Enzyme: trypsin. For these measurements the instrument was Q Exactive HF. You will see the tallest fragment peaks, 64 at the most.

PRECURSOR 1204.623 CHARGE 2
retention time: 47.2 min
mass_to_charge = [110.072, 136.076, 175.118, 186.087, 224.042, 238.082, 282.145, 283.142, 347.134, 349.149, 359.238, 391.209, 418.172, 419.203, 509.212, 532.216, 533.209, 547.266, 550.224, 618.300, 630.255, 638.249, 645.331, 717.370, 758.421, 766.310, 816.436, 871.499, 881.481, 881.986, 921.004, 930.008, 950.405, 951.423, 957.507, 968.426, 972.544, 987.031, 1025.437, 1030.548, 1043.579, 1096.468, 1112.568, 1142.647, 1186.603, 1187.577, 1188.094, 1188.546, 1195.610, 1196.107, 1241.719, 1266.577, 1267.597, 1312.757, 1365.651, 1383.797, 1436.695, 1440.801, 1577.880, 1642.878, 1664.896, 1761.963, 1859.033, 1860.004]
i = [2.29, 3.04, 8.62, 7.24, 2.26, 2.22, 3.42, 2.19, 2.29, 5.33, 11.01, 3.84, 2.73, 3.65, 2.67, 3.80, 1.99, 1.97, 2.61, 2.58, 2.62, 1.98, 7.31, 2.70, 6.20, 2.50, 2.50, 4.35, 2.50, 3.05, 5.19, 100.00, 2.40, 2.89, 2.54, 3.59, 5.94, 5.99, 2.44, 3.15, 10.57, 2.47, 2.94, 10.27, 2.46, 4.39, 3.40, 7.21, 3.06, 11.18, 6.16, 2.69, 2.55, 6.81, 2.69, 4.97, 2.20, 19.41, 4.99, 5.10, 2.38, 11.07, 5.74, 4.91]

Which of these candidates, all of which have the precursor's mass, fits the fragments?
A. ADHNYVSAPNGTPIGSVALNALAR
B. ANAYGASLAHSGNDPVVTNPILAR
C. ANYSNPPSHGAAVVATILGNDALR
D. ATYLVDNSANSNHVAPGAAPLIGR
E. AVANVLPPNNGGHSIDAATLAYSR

Which one? C, ANYSNPPSHGAAVVATILGNDALR.

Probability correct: 99%
Fragment matches: 930.008 = y19(2+) | 1440.801 = y15 | 1196.107 = precursor-NH3(2+) | 1761.963 = y18 | 359.238 = y3 | 1043.579 = y10 | 1142.647 = y11 | 175.118 = y1 | 645.331 = y6 | 186.087 = b2 | 1312.757 = y13 | 758.421 = y7 | 1241.719 = y12 | 987.031 = y20(2+) | 972.544 = y9 | 1859.033 = y19 | 349.149 = b3 | 921.004 = y19-H2O(2+) | 1577.880 = y16 | 1383.797 = y14 | 871.499 = y8 | 532.216 = b5-H2O | 419.203 = internal PPSH | 968.426 = b9 | 282.145 = internal PPS | 1030.548 = y21(2+) | 1195.610 = precursor-H2O(2+) | 881.986 = y18(2+) iso1 | 136.076 = immonium Y | 418.172 = b4-H2O | 1365.651 = b14 | 1266.577 = b13 | 630.255 = b6-NH3 | 550.224 = b5 | 881.481 = y18(2+) | 1096.468 = b11 | 1025.437 = b10 | 950.405 = b9-H2O | 1664.896 = y17 | 110.072 = immonium H | 1436.695 = b15